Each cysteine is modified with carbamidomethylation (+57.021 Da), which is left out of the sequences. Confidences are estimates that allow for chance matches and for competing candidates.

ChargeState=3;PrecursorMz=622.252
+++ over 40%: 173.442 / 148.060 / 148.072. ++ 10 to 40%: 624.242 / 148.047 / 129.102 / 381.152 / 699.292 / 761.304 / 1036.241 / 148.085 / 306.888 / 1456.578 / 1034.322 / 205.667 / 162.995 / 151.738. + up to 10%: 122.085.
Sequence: DRDSEATAEEHSDCSR [60%]; anything else [40%]
Measured neutral mass: 1863.734 Da
Annotation: y6 2+ (381.152); y5 (624.242); y6 (761.304)

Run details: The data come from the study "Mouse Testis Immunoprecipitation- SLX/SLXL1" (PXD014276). This one is from Mus musculus. Conditions of this sample: material: testis lysate; treatment: SLX/SLXL1 antibody immunoprecipitation. The protease here was trypsin. The experiment used HCD for fragmentation.